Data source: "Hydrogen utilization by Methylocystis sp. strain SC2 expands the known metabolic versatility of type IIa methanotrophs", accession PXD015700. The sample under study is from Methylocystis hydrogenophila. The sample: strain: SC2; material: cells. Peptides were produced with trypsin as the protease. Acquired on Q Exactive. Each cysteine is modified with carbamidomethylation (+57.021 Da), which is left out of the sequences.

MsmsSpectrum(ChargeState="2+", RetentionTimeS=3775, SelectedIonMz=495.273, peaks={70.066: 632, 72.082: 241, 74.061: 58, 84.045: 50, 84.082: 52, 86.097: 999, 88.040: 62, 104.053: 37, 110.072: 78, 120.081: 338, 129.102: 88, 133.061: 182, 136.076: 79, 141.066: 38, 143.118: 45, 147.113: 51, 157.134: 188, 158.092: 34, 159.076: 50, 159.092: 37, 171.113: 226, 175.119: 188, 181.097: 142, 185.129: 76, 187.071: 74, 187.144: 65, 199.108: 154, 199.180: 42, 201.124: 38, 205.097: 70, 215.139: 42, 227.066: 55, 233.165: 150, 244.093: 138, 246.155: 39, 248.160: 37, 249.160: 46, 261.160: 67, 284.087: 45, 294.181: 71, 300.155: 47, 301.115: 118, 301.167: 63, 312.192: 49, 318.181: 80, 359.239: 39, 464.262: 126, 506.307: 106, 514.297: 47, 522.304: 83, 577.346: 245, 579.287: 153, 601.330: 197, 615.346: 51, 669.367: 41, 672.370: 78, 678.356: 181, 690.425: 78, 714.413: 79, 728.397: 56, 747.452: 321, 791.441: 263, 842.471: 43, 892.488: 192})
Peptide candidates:
1. PTLVDFAAR: confident
Mods: none | Chemical formula: C45H72N12O13 | Intensity explained: 54% | Cleavages seen: 7 of 8 | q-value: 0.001 | From protein: Methanobactin biosynthesis cassette protein MbnB (mbnB, A0ABX6EJ55) | Residues: 66-74 | Stretches of unproven order: F6-A7
Fragment matches:
- 70.066: imm. P
- 72.082: imm. V
- 74.061: imm. T
- 86.097: imm. L/I
- 88.040: imm. D
- 120.081: imm. F
- 158.092: y1-NH3
- 171.113: a2
- 175.119: y1
- 181.097: b2-H2O
- 187.144: int(TL-CO)
- 199.108: b2
- 215.139: int(TL)
- 246.155: y2
- 294.181: b3-H2O
- 312.192: b3
- 464.262: y4
- 579.287: y5
- 678.356: y6
- 791.441: y7
- 892.488: y8